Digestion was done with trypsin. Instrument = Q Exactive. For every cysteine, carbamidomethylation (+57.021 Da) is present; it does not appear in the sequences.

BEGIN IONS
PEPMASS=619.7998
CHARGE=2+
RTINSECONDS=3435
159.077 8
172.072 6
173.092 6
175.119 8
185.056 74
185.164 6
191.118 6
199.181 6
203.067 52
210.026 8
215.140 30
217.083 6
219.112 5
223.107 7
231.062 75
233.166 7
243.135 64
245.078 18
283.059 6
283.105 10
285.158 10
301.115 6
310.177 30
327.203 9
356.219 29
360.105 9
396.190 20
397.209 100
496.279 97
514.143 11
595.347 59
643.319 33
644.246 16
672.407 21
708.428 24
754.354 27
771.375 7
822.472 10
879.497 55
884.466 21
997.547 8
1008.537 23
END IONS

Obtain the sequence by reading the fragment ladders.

In neutral form, the 2+ precursor at m/z 619.7998 has a mass of 1237.585 Da.

y series read C-terminus first; origin at water plus a proton (19.018):
y2 310.177: +291.159 = a gap (could be K + Y, in either order)
y3 397.209: +87.032 = S
y4 496.279: +99.070 = V
y5 595.347: +99.068 = V
y6 708.428: +113.081 = L/I
y7 822.472: +114.044 = N
y8 879.497: +57.025 = G
y9 1008.537: +129.040 = E
From the final y ion to the whole peptide (MH+): 230.06 = a gap consistent with D + D

We read the b series from the N-terminus, starting from a proton (1.007):
b2 231.062: +230.055 = a gap consistent with D + D
b3 360.105: +129.043 = E

So far the sequence reads (230.055 Da)EGNLVVS(291.159 Da), with masses in place of the unread parts. Each L may be isoleucine.

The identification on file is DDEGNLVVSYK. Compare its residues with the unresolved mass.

- DD: calculated 230.054, observed 230.055
- YK: calculated 291.158, observed 291.159
Its calculated mass is 1237.583 Da, and the precursor gives 1237.585.

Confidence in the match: 0.99
Explained peaks:
* 172.072 = internal-GN
* 203.067 = a2
* 217.083 = internal-DE-CO
* 231.062 = b2
* 245.078 = internal-DE
* 283.105 = internal-EGN-H2O
* 285.158 = internal-GNL
* 301.115 = internal-EGN
* 310.177 = y2
* 327.203 = internal-NLV
* 360.105 = b3
* 397.209 = y3
* 496.279 = y4
* 514.143 = b5-NH3
* 595.347 = y5
* 708.428 = y6
* 822.472 = y7
* 879.497 = y8
* 1008.537 = y9